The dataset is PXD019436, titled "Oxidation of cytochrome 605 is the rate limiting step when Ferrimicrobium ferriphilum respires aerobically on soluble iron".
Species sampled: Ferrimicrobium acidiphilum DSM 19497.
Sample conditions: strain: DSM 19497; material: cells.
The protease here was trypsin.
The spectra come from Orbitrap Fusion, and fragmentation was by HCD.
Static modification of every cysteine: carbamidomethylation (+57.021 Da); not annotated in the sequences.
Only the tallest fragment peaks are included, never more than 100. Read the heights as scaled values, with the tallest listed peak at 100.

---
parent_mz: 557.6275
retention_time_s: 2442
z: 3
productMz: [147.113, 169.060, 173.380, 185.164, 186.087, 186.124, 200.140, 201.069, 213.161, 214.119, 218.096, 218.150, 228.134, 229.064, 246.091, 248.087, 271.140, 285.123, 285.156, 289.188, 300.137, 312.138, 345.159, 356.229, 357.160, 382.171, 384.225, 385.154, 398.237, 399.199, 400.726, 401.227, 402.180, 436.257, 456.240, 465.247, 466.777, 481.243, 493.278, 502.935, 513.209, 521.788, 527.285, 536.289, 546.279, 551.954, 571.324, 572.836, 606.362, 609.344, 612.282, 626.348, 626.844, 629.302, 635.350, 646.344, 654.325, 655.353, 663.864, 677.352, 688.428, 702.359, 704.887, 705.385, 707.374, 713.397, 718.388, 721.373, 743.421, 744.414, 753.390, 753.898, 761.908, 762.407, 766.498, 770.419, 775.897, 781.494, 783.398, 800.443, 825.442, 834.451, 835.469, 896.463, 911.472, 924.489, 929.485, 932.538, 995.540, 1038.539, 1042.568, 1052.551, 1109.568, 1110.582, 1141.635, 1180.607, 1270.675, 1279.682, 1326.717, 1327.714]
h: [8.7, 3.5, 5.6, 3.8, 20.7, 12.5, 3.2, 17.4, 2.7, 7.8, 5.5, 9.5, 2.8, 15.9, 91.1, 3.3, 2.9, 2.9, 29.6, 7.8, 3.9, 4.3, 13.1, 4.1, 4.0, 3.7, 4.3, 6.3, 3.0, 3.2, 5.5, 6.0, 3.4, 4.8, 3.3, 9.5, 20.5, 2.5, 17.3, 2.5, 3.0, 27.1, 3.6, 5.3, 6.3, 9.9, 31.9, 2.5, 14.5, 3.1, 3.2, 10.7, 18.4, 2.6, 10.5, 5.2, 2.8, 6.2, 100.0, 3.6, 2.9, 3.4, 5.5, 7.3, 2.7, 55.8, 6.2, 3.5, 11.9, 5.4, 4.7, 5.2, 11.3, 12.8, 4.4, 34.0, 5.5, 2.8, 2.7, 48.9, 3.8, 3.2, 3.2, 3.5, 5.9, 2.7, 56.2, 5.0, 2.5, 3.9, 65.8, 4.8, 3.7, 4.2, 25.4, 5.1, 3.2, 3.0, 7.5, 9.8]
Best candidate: MNVGQVLEGHLGFAAK
ID confidence: 0.99
Competing matches: none
PTMs: none
Precursor mass error: -0.2 ppm
Bonds covered: 15 of 15
Measured neutral mass: 1669.861 Da
Labelled peaks:
y1: 147.113
VL-CO internal: 185.164
GQ internal: 186.087
NV-CO internal: 186.124
y2-H2O: 200.140
VL internal: 213.161
NV internal: 214.119
a2: 218.096
y2: 218.150
QV internal: 228.134
b2-NH3: 229.064
b2: 246.091
NVG internal: 271.140
VGQ internal: 285.156
y3: 289.188
b3: 345.159
VGQV internal: 384.225
b4-NH3: 385.154
NVGQ internal: 399.199
y8++: 400.726
b4: 402.180
y4: 436.257
y9-H2O++: 456.240
y9++: 465.247
y5: 493.278
b5-NH3: 513.209
y10++: 521.788
p-NH3+++: 551.954
y11++: 571.324
y6: 606.362
b6-NH3: 612.282
y12-H2O++: 626.348
y12-NH3++: 626.844
b6: 629.302
y12++: 635.350
y13-NH3++: 655.353
y13++: 663.864
y14-NH3++: 704.887
y14-NH3++ isotope: 705.385
y14++: 713.397
y7: 743.421
y15-NH3++: 761.908
y15-NH3++ isotope: 762.407
y15++: 770.419
y8: 800.443
y9-H2O: 911.472
y9: 929.485
y10: 1042.568
y11: 1141.635
y13: 1326.717
y13 isotope: 1327.714